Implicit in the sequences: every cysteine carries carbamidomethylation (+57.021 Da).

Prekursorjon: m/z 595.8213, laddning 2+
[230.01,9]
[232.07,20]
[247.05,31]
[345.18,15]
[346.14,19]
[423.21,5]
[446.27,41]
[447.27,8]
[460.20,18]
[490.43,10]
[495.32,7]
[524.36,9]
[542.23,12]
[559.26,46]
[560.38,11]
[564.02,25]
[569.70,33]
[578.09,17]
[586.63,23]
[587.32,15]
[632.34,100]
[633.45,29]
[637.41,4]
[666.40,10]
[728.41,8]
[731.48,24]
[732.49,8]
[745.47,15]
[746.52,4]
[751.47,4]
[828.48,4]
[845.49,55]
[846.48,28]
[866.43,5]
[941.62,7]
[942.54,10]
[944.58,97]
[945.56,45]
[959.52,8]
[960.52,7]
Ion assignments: 632.34 y5, 944.58 y8, 845.49 y7, 559.26 b5, 945.56 y8 M+1, 446.27 y4, 247.05 b2, 633.45 y5 M+1, 731.48 y6, 586.63 precursor-H2O(2+), 232.07 y2, 346.14 b3, 460.20 b4, 345.18 y3, 745.47 b6, 542.23 b5-NH3, 560.38 b5 M+1, 942.54 b8-NH3, 728.41 b6-NH3, 959.52 b8, 447.27 y4 M+1, 732.49 y6 M+1, 941.62 b8-H2O, 423.21 y7(2+), 746.52 b6 M+1
Peptide: VM(ox)VNVWTIGR
Est. probability: 0.99
Mods: oxidation on M2 | Chemical formula: C53H87N15O14S | Theoretical neutral mass: 1189.6278 Da | Precursor mass error: +0.2 ppm | Matched intensity: 78% | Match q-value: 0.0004 | Neutral mass: 1189.628 Da

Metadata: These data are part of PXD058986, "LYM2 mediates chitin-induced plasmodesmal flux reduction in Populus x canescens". Species: Populus tremula x Populus alba. Recorded for this sample: strain: INRA 717-1B4; material: leaf; extract: chitin bead affinity pull-down, SDS-PAGE gel slice in-gel tryptic digest. For digestion, trypsin was used. Spectrometer: LTQ Orbitrap Velos. Fragments were measured at unit resolution, so match them within 0.5 m/z.